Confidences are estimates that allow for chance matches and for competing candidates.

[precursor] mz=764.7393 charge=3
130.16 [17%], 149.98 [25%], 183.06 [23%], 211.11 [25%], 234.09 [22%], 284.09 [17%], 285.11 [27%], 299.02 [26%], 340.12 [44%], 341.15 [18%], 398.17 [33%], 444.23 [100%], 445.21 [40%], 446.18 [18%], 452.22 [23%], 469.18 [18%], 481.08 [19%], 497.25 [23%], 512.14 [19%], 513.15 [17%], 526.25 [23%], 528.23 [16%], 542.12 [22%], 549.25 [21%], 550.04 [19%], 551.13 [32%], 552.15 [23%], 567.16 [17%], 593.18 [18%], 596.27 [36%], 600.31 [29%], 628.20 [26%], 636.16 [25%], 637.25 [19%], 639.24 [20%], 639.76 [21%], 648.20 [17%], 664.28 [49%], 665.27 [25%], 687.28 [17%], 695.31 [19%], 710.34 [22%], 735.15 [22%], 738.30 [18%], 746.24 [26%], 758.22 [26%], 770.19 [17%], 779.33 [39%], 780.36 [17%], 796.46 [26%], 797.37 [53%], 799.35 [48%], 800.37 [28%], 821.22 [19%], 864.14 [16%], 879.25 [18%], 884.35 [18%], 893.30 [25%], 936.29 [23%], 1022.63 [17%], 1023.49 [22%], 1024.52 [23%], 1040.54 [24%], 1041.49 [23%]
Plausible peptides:
#1 KGIVVVNSPEGNTIAAAEHALAM	99%
Error: +0.7 ppm | Intensity explained: 21% | Bond coverage: 10 of 22 | Organism: Trichodesmium erythraeum | Precursor neutral mass: 2291.196 Da | Stretches of unproven order: K1-I3, P9-E10, G11-I14, A15-E18, H19-A22
Matched peaks:
149.98  y1
542.12  y5
884.35  y9
299.02  b3
398.17  b4
497.25  b5
596.27  b6
710.34  b7
797.37  b8
1023.49  b10
779.33  b8-H2O
639.24  b13-H2O 2+

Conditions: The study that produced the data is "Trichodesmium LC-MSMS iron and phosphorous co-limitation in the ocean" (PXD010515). Organism of origin: Trichodesmium erythraeum IMS101. Experimental condition: strain: IMS101. Proteins were cut into peptides with trypsin. Mass spectrometer: Orbitrap Fusion. The fragment scans are low resolution (about ±0.5 m/z).